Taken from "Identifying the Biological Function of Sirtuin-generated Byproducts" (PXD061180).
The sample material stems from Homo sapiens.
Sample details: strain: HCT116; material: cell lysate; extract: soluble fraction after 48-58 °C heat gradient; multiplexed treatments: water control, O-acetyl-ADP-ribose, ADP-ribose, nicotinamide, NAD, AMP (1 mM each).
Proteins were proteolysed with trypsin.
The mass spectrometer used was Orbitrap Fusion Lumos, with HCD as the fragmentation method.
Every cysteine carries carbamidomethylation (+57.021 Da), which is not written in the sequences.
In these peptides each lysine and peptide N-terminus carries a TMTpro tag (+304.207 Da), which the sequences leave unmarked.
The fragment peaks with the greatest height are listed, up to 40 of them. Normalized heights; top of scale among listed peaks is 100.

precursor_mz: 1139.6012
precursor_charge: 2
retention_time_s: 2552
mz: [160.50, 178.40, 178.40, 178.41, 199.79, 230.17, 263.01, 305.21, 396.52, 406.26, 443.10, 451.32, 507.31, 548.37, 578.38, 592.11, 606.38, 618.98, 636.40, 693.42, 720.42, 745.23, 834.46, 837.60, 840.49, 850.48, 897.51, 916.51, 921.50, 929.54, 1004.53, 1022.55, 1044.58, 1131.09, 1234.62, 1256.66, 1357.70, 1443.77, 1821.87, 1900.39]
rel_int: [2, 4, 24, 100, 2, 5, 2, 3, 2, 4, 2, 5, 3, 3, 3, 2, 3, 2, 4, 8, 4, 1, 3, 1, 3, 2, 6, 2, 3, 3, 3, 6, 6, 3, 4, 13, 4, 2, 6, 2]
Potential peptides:
1. TTVNNSTPDFGFGGQK (confidence 99%)
Mods: only the fixed ones | Elemental formula: C88[13C]14H158N22[15N]4O32 | Precursor error: -0.4 ppm | Intensity explained: 35% | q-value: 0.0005 | Protein match: Far upstream element-binding protein 2 (KHSRP, Q92945) | Location: 94-109 | Specificity: one end was not made by the enzyme | Residues whose order the peaks leave open: P8-D9, G14-Q15
Peak labels: 451.32 -> y1 +K | 636.40 -> y3 +GQ | 693.42 -> y4 +G | 840.49 -> y5 +F | 897.51 -> y6 +G | 1044.58 -> y7 +F | 1256.66 -> y9 +PD | 1357.70 -> y10 +T | 406.26 -> b1 +T | 507.31 -> b2 +T | 606.38 -> b3 +V | 720.42 -> b4 +N | 834.46 -> b5 +N | 921.50 -> b6 +S | 1022.55 -> b7 +T | 1234.62 -> b9 +PD | 1004.53 -> b7-H2O | 578.38 -> a3 | 1131.09 -> parent-NH3²⁺ | 305.21 -> whole tag